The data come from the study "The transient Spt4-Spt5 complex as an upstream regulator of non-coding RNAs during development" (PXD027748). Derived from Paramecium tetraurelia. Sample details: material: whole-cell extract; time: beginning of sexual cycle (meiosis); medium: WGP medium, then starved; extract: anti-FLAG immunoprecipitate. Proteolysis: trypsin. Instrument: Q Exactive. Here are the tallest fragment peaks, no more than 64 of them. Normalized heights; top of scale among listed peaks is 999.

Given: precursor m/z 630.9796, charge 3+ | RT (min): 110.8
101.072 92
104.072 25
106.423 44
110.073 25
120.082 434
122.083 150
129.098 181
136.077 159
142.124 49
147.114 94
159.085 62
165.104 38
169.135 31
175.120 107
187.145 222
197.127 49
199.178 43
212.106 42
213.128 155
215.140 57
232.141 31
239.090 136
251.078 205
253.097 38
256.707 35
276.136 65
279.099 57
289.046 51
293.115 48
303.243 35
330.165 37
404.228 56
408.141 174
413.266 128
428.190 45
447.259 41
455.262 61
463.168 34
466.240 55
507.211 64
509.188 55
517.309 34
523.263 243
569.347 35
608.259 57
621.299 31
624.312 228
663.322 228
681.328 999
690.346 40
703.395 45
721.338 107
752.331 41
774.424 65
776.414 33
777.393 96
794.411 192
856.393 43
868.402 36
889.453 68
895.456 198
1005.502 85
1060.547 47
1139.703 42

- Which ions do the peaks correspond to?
  y1 175.120, y2 232.141, y4 466.240, y5 523.263, y6 624.312, y7 681.328, y8 794.411, y9 895.456, b2 215.140, b3 330.165, b6 721.338, b7 868.402, y7-H2O 663.322, y8-H2O 776.414, y8-NH3 777.393, y10-H2O 1005.502, b2-H2O 197.127, a2 187.145, internal FQ 276.136, internal DY 279.099, internal DYE 408.141, internal DYEV 507.211, internal TDYE 509.188, immonium F 120.082, immonium Y 136.077

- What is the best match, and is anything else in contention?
  LTDYEVFQTLGTGSFGR, probability 99%

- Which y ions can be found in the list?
  y1, y2, y4, y5, y6, y7, y8 and y9.